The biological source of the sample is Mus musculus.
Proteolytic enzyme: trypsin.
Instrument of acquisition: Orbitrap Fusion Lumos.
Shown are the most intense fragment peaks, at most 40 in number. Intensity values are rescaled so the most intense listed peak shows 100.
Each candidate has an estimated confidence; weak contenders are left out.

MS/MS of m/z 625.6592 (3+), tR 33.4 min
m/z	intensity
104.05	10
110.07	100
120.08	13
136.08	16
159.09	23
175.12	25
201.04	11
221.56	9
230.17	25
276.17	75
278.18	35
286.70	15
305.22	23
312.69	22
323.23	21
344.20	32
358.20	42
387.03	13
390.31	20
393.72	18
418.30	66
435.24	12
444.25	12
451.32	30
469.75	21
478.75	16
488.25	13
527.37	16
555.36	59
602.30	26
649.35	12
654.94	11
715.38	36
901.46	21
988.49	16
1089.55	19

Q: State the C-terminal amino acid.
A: Residue: arginine (R).

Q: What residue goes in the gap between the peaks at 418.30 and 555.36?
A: The interval measures 137.06 and matches histidine (H), residue mass 137.06.

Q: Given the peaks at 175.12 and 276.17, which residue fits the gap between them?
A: Observed 101.05, residue mass 101.05, matched to threonine (T).

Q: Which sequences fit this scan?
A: (+304.21)-IHC(+57.02)ATSWINPDTR
Conf.: near certain

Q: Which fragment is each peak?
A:
110.07 → imm(H)
159.09 → imm(W)
175.12 → y_1
276.17 → y_2
278.18 → b_2^2+
305.22 → intact tag
358.20 → b_3^2+
390.31 → a_1
393.72 → b_4^2+
418.30 → b_1
435.24 → b_5-H2O^2+
444.25 → b_5^2+
478.75 → b_6-H2O^2+
488.25 → y_4
527.37 → a_2
555.36 → b_2
602.30 → y_5
715.38 → b_3
901.46 → y_7
988.49 → y_8
1089.55 → y_9

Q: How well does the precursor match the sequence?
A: Against the calculated m/z of 625.6549, the error is +6.8 ppm.

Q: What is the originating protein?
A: Mitogen-activated protein kinase kinase kinase kinase 3 (Map4k3, Q99JP0), residues 559 to 571.

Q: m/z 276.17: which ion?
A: Assignment for m/z 276.17: y_2, i.e. the last 2 residues (TR), charge 1+.